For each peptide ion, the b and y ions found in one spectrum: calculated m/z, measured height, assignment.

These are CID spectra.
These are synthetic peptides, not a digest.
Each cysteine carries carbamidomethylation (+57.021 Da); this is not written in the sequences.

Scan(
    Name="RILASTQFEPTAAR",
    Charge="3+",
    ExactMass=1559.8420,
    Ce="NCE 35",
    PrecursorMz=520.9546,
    m_z=[175.119, 209.624, 227.660, 246.156, 258.150, 270.192, 271.176, 317.193, 321.700, 322.672, 383.277, 385.730, 396.206, 418.241, 454.314, 459.264, 460.235, 515.294, 541.346, 554.275, 572.311, 622.835, 642.393, 644.336, 646.336, 658.354, 693.872, 702.878, 770.452, 791.405, 917.520, 919.463, 1046.563],
    rel_int=[0.07, 0.02, 0.05, 0.09, 0.51, 0.05, 0.03, 0.07, 0.03, 0.06, 0.02, 0.38, 0.32, 0.17, 0.16, 0.33, 0.22, 1.00, 0.06, 0.03, 0.12, 0.05, 0.11, 0.31, 0.05, 0.16, 0.06, 0.04, 0.43, 0.40, 0.11, 0.02, 0.17],
    assignment=["y1", "y4(2+)", "b4(2+)", "y2", "y5(2+)", "b2", "b5(2+)", "y3", "b6(2+)", "y6(2+)", "b3", "b7(2+)", "y7(2+)", "y4", "b4", "b8(2+)", "y8(2+)", "y5", "b5", "y10(2+)", "b10(2+)", "b11(2+)", "b6", "y6", "y12(2+)", "b12(2+)", "b13(2+)", "y13(2+)", "b7", "y7", "b8", "y8", "b9"]
)

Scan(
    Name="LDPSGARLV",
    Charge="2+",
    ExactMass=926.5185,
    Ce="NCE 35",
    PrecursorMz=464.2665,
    m_z=[229.118, 350.211, 405.727, 407.725, 515.330, 602.362, 699.415],
    rel_int=[0.04, 1.00, 0.02, 0.02, 0.02, 0.01, 0.10],
    assignment=["b2", "y7(2+)", "b8(2+)", "y8(2+)", "y5", "y6", "y7"]
)

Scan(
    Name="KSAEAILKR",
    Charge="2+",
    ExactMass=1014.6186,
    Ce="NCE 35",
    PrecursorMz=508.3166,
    m_z=[175.119, 216.134, 244.129, 287.171, 300.713, 303.214, 357.213, 365.235, 400.753, 416.298, 421.261, 444.269, 487.251, 529.382, 600.419, 713.419, 729.462, 800.499, 841.514, 887.531],
    rel_int=[0.45, 0.05, 0.02, 0.02, 0.02, 0.07, 0.02, 0.08, 0.24, 0.29, 0.04, 1.00, 0.16, 0.18, 0.49, 0.13, 0.20, 0.40, 0.20, 0.94],
    assignment=["y1", "b2", "b5(2+)", "b3", "y5(2+)", "y2", "b7(2+)", "y6(2+)", "y7(2+)", "y3", "b8(2+)", "y8(2+)", "b5", "y4", "y5", "b7", "y6", "y7", "b8", "y8"]
)